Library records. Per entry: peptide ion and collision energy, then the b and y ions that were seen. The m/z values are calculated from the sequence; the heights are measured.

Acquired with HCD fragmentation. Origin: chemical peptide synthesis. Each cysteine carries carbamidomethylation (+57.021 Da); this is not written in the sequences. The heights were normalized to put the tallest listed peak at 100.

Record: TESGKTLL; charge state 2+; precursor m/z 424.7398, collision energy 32
132.102	59	y1
231.098	100	b2
245.186	7	y2
474.329	15	y4
503.246	11	b5
531.350	15	y5
604.294	15	b6
618.382	89	y6
717.378	8	b7
747.425	8	y7

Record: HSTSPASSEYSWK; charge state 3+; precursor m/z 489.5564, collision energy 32
147.113	18	y1
207.093	4	b4^2
225.098	13	b2
255.619	14	b5^2
291.138	2	b6^2
326.146	4	b3
333.192	20	y2
334.654	2	b7^2
413.178	100	b4
420.224	22	y3
443.701	2	y7^2
581.268	30	b6
583.287	39	y4
668.300	5	b7
712.330	20	y5
755.332	2	b8
799.362	24	y6
884.374	4	b9
886.394	37	y7
957.431	6	y8

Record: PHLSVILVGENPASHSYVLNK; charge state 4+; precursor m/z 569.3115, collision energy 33
147.113	27	y1
235.119	34	b2
261.156	33	y2
324.197	2	b6^2
348.203	14	b3
372.533	2	y10^3
374.240	17	y3
435.235	12	b4
473.308	8	y4
474.251	3	y8^2
509.769	3	y9^2
534.303	52	b5
558.296	49	y10^2
615.317	23	y11^2
636.372	5	y5
647.388	100	b6
679.839	3	y12^2
708.349	66	y13^2
723.404	12	y6
757.884	34	y14^2
760.472	45	b7
776.418	11	b15^2
814.426	8	y15^2
860.462	16	y7
947.495	16	y8
1018.532	8	y9
1115.584	22	y10